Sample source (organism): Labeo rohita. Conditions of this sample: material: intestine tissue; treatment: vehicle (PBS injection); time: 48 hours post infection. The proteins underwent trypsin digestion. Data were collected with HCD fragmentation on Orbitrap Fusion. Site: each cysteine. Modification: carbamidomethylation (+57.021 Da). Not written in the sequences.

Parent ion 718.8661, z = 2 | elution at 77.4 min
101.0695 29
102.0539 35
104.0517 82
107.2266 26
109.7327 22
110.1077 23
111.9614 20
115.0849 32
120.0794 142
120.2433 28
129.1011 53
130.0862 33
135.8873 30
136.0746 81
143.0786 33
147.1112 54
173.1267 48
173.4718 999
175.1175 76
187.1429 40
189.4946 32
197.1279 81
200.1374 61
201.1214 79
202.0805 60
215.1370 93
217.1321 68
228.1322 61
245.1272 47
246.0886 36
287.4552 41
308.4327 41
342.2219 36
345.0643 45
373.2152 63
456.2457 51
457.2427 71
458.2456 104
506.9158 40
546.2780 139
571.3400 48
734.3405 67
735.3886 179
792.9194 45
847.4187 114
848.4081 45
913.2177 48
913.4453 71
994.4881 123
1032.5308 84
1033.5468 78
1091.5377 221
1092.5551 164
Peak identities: 147.1112 y1; 734.3405 y6; 847.4187 y7; 994.4881 y8; 1091.5377 y9; 546.2780 y9(2+); 215.1370 b2; 129.1011 y1-H2O; 130.0862 y1-NH3; 197.1279 b2-H2O; 187.1429 a2; 101.0695 imm Q; 102.0539 imm E; 104.0517 imm M; 120.0794 imm F
Rank 1: LTMPFLEQCAVK
Estimated probability: 99%
Modified residues: only the fixed ones | Calculated mass: 1435.7203 Da | Matched intensity: 30% | Cleavages seen: 6 of 11 | Measured neutral mass: 1435.718 Da | Order not fixed by the main ion series: L1-T2, E7-V11